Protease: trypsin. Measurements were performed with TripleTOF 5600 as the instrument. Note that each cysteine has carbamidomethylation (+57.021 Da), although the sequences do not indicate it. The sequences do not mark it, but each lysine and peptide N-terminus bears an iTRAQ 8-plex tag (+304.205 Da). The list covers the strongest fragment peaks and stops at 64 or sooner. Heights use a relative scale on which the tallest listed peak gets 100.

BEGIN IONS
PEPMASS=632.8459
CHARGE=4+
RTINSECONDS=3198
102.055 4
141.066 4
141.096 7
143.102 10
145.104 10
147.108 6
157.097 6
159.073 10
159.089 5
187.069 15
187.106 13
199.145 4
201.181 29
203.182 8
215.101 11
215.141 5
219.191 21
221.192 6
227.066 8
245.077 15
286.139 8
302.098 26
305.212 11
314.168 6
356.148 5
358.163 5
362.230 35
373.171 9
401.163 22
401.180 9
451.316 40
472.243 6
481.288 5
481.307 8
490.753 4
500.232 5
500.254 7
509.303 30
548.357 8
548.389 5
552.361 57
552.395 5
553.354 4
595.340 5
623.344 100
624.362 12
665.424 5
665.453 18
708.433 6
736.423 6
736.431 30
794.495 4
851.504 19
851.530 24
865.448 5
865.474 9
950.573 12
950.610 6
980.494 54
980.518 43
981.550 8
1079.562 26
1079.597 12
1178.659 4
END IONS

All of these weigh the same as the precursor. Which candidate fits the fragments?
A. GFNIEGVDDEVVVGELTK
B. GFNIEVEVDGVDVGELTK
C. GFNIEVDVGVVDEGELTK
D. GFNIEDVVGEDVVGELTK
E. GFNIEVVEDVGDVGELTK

Result: D, GFNIEDVVGEDVVGELTK.

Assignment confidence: confident
Assigned peaks: 451.316 y1, 552.361 y2, 665.453 y3, 794.495 y4, 851.504 y5, 950.573 y6, 362.230 b1, 509.303 b2, 623.344 b3, 736.431 b4, 865.474 b5, 980.494 b6, 1079.562 b7, 1178.659 b8, 481.307 a2, 595.340 a3, 708.433 a4, 157.097 internal VG, 187.069 internal GE, 187.106 internal DV-CO, 199.145 internal VV, 215.101 internal DV, 227.066 internal ED-H2O, 245.077 internal ED, 286.139 internal VGE, 302.098 internal GED, 314.168 internal DVV, 401.163 internal VGED, 102.055 imm E, 305.212 whole tag